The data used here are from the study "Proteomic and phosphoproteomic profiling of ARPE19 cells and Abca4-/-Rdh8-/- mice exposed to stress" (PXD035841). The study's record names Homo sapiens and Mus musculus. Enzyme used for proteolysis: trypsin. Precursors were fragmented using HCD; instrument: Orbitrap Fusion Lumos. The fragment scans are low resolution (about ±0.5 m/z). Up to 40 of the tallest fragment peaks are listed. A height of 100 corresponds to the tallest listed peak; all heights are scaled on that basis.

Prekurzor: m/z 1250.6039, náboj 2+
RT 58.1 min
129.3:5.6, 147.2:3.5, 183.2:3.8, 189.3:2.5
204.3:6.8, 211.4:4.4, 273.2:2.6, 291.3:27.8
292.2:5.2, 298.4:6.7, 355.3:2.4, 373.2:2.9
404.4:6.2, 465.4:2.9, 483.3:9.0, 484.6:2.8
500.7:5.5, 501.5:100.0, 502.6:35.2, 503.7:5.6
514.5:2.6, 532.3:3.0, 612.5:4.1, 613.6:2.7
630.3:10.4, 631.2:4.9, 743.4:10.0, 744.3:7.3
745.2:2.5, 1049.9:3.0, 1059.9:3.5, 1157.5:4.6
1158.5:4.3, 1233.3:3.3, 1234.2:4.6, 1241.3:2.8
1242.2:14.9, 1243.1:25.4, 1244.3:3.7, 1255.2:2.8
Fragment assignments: 129.3: y1-H2O, 147.2: y1, 189.3: b2, 204.3: y2, 273.2: y3-H2O, 291.3: y3, 483.3: y5-H2O, 501.5: y5, 502.6: y5 13C, 514.5: b6-H2O, 532.3: b6, 612.5: y6-H2O, 630.3: y6, 631.2: y6 13C, 743.4: y7 or b8-H2O, 1243.1: y12
Assignment: STSQGAQTSLHC[Carbamidomethyl]ALAEDLEPLSGK, probability 0.90
Elemental formula: C103H170N30O40S; Monoisotopic mass: 2499.1911 Da; Matched intensity: 70%; Cleavages seen: 8 of 23; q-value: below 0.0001; Source protein: Retinol dehydrogenase 12 (Rdh12, Q8BYK4); Protein positions: 257-280